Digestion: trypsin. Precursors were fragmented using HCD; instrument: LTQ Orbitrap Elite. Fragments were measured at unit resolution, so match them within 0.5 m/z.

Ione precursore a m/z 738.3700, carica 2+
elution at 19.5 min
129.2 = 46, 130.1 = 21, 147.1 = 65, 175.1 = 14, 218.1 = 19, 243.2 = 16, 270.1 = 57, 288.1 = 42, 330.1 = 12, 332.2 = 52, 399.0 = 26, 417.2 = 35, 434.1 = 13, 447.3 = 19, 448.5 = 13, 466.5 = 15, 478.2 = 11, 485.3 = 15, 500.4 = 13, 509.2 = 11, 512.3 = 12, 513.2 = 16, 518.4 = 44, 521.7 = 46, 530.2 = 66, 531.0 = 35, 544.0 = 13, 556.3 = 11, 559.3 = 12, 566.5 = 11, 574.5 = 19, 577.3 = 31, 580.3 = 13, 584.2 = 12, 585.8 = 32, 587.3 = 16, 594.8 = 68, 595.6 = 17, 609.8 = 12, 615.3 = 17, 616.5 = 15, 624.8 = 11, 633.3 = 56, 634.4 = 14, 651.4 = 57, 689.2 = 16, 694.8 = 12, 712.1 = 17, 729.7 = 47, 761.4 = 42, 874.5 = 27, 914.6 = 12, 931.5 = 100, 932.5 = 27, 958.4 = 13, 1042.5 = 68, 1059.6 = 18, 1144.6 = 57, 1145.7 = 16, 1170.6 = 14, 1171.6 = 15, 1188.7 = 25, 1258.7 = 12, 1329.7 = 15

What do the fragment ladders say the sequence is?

The precursor at m/z 738.3700 with charge 2+ has a neutral mass of 1474.725 Da.

The y ions, taken from the C-terminus, build up from water plus a proton (19.018):
y2 218.1: +199.1 = possibly A + K/Q
y3 332.2: +114.1 = N
y4 447.3: +115.1 = D
y5 518.4: +71.1 = A
y6 633.3: +114.9 = D
y7 761.4: +128.1 = K/Q
y8 874.5: +113.1 = L/I
y9 931.5: +57.0 = G
y10 1059.6: +128.1 = K/Q
y11 1188.7: +129.1 = E
Delta mass, final y ion to intact peptide (MH+): 287.0 = possibly M + R, or T + W

b ladder from the N-terminus, baseline proton = 1.007:
b2 175.1: +174.1 = possibly A + C, or S + S
b3 288.1: +113.0 = L/I
b4 417.2: +129.1 = E
b ion 958.4: +541.2 = an unread stretch
b ion 1144.6: +186.2 = possibly W, or A + D, or E + G, or S + V
b ion 1258.7: +114.1 = N
b ion 1329.7: +71.0 = A
Subtracting water and the last b ion from MH+: 128.0 = K/Q

The steps fix <gap 174.1>LE(K/Q)GL(K/Q)DADNA(K/Q), where a mass stands for residues that they leave open. L is written for L/I.

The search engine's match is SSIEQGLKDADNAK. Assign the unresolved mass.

SS weighs 174.064, for the gap of 174.1.
Total: 1474.726 Da calculated, 1474.725 Da from the precursor.

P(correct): 0.99
Peaks accounted for:
129.2: y1-H2O
147.1: a2 or y1
175.1: b2
218.1: y2
270.1: b3-H2O
288.1: b3
332.2: y3
417.2: b4
447.3: y4
466.5: y9++
518.4: y5
530.2: y10++
584.2: b6-H2O
594.8: y11++
615.3: y6-H2O
633.3: y6
634.4: y6 isotope
651.4: y12++
694.8: y13++
729.7: p-H2O++
761.4: y7
874.5: y8
931.5: y9
932.5: y9 isotope
958.4: b9
1042.5: y10-NH3
1059.6: y10
1144.6: b11
1145.7: b11 isotope
1170.6: y11-H2O
1171.6: y11-NH3
1188.7: y11
1258.7: b12
1329.7: b13